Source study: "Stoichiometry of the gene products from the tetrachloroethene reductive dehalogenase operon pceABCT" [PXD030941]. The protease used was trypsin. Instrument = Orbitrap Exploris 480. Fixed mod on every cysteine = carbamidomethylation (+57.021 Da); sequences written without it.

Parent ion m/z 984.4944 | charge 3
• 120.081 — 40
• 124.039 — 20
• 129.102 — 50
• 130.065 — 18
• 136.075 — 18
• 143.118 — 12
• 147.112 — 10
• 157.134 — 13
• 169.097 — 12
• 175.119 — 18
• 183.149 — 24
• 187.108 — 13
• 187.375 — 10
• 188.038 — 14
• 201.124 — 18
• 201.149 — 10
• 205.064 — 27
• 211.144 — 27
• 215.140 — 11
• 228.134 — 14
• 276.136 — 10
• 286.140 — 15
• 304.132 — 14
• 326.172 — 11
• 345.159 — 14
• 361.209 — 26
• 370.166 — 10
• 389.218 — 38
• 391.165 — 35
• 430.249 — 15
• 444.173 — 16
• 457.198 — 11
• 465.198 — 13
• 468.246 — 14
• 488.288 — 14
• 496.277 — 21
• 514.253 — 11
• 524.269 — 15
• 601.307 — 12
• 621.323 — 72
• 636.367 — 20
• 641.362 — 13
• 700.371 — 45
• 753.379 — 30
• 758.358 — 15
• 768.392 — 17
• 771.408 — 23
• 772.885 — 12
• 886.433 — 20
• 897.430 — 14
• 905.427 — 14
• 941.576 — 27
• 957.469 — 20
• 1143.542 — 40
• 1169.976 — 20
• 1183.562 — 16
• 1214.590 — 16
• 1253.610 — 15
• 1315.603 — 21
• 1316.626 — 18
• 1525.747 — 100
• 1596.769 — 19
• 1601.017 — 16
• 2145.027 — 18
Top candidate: GM[Oxidation]VSPLVADAADIVAPITETSEFPYKVD 99%
Mods: oxidation on M2 | Chemical formula: C132H207N29O45S | Precursor mass error: +3.1 ppm | Intensity explained: 60% | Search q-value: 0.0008 | Measured neutral mass: 2950.461 Da | Order taken from the database: G1-M2, P5-L6, A11-D12, I13-V14, P16-I17, T18-S21, K26-D28
Peaks accounted for: 120.081 (imm(F)); 136.075 (imm(Y)); 169.097 (int. AP); 183.149 (int. PL-CO); 187.108 (int. VS); 205.064 (b2); 211.144 (int. PL); 215.140 (int. IT); 276.136 (a3); 286.140 (int. VAD); 304.132 (b3); 361.209 (y3); 389.218 (int. PYK); 391.165 (b4); 465.198 (int. TSEF); 488.288 (int. PYKV); 496.277 (int. PLVAD); 524.269 (y4); 601.307 (b6); 621.323 (y5); 636.367 (b7-CH4SO); 700.371 (b7); 768.392 (y6); 771.408 (b8); 886.433 (b9); 897.430 (y7); 957.469 (b10); 1143.542 (b12); 1315.603 (y11); 1525.747 (y13); 1596.769 (y14)